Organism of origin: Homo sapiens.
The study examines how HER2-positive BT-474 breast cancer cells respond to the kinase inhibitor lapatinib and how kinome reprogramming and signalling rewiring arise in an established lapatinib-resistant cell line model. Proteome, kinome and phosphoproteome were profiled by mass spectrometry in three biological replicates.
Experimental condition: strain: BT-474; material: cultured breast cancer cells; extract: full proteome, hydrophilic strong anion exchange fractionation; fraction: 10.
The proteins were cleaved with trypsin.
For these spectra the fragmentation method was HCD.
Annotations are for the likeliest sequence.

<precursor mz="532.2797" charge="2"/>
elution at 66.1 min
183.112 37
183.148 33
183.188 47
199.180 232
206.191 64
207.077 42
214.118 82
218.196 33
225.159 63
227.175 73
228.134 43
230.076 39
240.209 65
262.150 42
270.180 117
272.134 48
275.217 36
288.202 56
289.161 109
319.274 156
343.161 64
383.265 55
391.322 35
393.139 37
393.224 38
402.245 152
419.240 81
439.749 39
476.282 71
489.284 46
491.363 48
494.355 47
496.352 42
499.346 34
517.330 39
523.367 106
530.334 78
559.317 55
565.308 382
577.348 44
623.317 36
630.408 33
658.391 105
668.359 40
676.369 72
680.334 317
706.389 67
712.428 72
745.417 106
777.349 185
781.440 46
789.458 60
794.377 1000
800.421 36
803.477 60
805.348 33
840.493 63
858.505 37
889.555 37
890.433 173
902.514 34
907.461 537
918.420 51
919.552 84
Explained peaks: {"289.161": "y2", "402.245": "y3", "565.308": "y4", "680.334": "y5", "794.377": "y6", "907.461": "y7", "270.180": "b2", "272.134": "y2-NH3", "777.349": "y6-NH3", "890.433": "y7-NH3", "228.134": "internal-LN", "230.076": "internal-ND", "343.161": "internal-LND", "393.139": "internal-NDY"}
Leading candidate: [Carbamyl]-LLNDYLNR (almost certain, 99%)
Molecular formula: C46H74N14O15
Theoretical neutral mass: 1062.5458 Da
Precursor error: -0.9 ppm
Share of listed intensity explained: 52%
Protein match: E3 ubiquitin-protein ligase RNF123 (RNF123, Q5XPI4)
Protein positions: 34-41
Taxon: Homo sapiens
Precursor neutral mass: 1062.545 Da